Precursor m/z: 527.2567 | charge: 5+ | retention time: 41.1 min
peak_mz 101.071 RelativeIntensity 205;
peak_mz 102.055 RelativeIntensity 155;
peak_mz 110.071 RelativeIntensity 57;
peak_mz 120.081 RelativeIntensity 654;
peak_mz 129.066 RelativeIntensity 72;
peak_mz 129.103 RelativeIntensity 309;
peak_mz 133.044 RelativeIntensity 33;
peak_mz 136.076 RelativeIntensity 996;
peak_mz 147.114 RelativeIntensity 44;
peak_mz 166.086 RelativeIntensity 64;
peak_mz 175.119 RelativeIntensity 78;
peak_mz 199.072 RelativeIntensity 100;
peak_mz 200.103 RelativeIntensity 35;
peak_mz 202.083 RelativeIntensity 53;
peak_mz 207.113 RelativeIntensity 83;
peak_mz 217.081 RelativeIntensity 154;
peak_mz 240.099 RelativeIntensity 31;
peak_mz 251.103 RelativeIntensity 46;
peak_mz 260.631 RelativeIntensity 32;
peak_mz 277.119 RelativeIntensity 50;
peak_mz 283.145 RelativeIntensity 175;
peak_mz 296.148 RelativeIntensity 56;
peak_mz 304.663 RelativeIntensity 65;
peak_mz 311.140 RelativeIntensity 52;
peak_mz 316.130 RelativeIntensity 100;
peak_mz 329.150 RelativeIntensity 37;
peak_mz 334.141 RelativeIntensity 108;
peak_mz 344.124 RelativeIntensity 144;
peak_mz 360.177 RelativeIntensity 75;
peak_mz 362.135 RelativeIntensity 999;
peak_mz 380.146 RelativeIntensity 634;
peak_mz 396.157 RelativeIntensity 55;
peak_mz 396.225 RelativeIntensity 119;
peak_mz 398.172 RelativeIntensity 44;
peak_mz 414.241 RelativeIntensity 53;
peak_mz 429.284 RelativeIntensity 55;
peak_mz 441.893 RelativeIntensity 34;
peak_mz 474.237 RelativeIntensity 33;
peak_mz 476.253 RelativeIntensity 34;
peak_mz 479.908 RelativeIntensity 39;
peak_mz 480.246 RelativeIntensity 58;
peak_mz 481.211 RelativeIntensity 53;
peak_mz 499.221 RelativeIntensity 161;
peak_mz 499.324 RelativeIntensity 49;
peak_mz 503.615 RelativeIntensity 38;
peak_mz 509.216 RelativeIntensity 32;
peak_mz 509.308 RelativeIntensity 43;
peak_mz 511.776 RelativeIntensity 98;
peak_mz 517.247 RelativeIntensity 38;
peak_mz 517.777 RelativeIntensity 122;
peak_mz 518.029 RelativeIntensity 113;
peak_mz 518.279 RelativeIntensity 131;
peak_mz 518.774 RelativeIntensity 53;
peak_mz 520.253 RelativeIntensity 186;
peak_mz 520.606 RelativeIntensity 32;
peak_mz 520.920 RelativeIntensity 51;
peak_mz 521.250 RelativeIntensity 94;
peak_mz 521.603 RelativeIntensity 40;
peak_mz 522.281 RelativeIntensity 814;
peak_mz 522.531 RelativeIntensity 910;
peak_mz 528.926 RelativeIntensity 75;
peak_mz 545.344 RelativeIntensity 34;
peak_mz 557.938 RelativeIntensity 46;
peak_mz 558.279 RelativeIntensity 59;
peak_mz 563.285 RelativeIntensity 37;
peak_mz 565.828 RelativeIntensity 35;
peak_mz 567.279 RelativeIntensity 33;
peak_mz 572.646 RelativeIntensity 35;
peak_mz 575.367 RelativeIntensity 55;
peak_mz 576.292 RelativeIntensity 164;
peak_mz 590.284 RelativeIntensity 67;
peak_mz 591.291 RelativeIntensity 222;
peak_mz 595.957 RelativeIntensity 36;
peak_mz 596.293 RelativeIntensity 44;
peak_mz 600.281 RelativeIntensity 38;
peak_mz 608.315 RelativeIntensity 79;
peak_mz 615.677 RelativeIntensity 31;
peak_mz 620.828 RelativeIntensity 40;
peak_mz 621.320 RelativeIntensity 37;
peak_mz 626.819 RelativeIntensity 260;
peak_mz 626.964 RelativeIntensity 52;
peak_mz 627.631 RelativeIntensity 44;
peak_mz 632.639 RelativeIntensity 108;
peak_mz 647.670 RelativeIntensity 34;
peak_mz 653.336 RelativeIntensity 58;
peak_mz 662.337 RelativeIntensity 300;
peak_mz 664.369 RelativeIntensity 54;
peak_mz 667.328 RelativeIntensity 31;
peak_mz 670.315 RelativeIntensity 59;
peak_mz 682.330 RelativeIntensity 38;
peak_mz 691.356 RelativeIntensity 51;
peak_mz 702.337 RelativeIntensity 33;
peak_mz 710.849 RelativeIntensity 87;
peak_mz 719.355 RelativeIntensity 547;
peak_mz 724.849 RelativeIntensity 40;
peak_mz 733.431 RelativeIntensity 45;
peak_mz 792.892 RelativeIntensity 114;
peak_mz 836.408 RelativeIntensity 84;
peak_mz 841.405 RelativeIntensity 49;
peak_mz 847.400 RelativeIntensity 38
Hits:
1. YRAEAQQNSFNATEAAKERYER: 99%
PTMs: none
Chemical formula: C111H170N36O39
Bonds covered: 14 of 21
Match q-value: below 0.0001
Stretches of unproven order: Y1-E4, A16-K17, E18-E21
Explained peaks:
imm Q	101.07
imm E	102.06
imm F	120.08
imm Y	136.08
y1	175.12
b4^2+	260.63
b5^2+	296.15
b6^2+	360.18
y11^3+	441.89
y7^2+	476.25
y12^3+	479.91
y12^3+ isotope	480.25
y8^2+	511.78
b4	520.25
y13^3+	528.93
y14^3+	557.94
y9^2+	576.29
b5	591.29
y15^3+	595.96
y15^3+ isotope	596.29
y10^2+	626.82
b17^3+	627.63
y11-H2O^2+	653.34
y11^2+	662.34
a6	691.36
y12-NH3^2+	710.85
b6	719.36
y13^2+	792.89
y14^2+	836.41
b7	847.40

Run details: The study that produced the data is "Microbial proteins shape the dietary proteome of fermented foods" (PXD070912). The sample: material: tempeh; extract: SDS lysate, S-Trap tryptic peptides. The digesting enzyme was trypsin. For these measurements the instrument was Orbitrap Exploris 480 and fragmentation was done by HCD.